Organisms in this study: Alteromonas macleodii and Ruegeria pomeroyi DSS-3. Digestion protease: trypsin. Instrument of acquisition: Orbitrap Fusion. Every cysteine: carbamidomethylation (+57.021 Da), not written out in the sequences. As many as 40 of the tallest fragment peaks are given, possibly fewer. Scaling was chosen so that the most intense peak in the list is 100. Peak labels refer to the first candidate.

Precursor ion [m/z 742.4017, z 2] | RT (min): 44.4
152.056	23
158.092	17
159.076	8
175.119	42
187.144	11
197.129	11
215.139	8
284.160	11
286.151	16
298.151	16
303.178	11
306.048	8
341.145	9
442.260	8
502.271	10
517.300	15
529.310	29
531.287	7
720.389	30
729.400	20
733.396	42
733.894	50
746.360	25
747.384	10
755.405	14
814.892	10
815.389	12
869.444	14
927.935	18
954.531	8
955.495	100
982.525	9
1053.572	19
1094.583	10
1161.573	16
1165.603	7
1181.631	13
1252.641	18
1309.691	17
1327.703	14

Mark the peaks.
y1-NH3 (158.092), internal-SA (159.076), y1 (175.119), a2 (187.144), b2-H2O (197.129), b2 (215.139), b3-H2O (284.160), y3-NH3 (286.151), y3 (303.178), internal-PEN (341.145), y5 (502.271), b5 (529.310), y7 (729.400), precursor-H2O^2 (733.396), precursor-NH3^2 (733.894), b7 (755.405), b8 (869.444), a9 (954.531), y9 (955.495), b9 (982.525), b10 (1053.572), y10-NH3 (1094.583), y11-NH3 (1165.603), b11 (1181.631), b13 (1309.691)

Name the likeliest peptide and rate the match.
LTSARPENIAQAGR
How sure: confident, 99%

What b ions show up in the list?
b2, b5, b7, b8, b9, b10, b11 and b13.